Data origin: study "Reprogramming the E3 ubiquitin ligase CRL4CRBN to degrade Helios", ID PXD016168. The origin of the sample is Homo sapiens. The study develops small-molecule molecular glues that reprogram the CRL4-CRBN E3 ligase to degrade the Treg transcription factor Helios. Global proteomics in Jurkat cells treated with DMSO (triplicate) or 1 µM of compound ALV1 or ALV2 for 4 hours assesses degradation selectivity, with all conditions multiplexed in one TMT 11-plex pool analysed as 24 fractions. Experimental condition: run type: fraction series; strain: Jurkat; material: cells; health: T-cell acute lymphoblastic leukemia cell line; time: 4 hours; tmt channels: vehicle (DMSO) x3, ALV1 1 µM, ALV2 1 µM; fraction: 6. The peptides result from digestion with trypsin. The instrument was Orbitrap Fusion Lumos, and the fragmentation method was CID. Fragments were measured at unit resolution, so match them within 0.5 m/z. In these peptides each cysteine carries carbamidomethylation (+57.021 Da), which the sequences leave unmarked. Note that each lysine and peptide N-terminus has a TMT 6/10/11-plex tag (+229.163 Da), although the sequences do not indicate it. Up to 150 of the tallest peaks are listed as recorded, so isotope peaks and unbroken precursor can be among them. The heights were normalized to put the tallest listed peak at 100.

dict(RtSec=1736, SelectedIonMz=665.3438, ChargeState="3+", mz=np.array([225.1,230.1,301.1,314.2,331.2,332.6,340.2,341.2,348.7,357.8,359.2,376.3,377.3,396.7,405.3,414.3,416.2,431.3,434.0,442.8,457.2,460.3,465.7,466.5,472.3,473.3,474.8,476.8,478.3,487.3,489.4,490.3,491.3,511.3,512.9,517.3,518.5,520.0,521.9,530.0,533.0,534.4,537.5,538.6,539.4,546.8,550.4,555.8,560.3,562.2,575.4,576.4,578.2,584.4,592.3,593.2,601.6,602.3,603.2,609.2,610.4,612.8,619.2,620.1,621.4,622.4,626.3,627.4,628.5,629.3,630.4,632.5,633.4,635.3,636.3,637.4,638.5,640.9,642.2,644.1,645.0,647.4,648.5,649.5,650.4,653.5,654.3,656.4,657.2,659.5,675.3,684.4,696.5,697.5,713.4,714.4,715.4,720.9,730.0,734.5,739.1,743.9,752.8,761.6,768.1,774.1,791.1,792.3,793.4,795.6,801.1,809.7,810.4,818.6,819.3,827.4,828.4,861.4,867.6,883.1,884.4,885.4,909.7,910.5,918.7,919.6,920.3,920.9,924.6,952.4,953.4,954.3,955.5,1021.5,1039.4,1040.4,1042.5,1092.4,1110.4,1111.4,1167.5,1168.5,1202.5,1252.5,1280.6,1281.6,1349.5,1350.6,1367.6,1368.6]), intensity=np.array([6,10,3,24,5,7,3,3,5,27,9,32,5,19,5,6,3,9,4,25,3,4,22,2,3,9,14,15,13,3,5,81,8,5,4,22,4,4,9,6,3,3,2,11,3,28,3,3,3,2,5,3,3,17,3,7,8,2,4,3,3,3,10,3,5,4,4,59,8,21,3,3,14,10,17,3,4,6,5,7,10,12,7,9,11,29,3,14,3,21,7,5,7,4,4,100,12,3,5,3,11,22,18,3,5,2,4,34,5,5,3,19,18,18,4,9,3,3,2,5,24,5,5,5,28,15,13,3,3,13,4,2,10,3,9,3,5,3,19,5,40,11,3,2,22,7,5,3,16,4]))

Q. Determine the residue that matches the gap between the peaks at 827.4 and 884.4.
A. Taking the difference yields 57.0, in agreement with glycine (G), residue mass 57.0.

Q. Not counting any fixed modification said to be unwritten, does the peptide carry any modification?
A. None.

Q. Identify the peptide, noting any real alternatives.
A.
#1 ETGFQCSAGISHNK (confidence 99%)

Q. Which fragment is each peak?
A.
714.4: y4
490.3: y2
627.4: y3
1167.5: b9
792.3: b5
376.3: y1
546.8: b8-H2O++
357.8: y4++
442.8: y6++
884.4: y6
314.2: y3++
743.9: b12-H2O++
1280.6: b10
517.3: b3
659.5: parent-H2O+++
1110.4: b8
818.6: y13++
752.8: b12++
584.4: b9++
636.3: a4
1367.6: b11
478.3: y7++
952.4: b6
715.4: y4 isotope
1168.5: b9 isotope
955.5: y7
473.3: y2-NH3
827.4: y5
1039.4: b7
521.9: y8++
359.2: b1
491.3: y2 isotope
601.6: y9++
628.5: y3 isotope
1281.6: b10 isotope
885.4: y6 isotope
793.4: b5 isotope
1111.4: b8 isotope
377.3: y1 isotope
331.2: a1
1042.5: y8
460.3: b2
1368.6: b11 isotope
518.5: b3 isotope
953.4: b6 isotope
828.4: y5 isotope
472.3: y2-H2O
1202.5: y9
1040.4: b7 isotope

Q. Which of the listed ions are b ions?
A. b1, b2, b3, b5, b6, b7, b8, b9, b10, b11 and b12.

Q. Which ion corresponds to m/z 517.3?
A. You are looking at b3 at m/z 517.3, which corresponds to the first 3 residues (ETG), charge 1+.

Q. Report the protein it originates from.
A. DNA polymerase eta (POLH, Q9Y253), residues 207 to 220.

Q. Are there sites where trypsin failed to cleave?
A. No, none.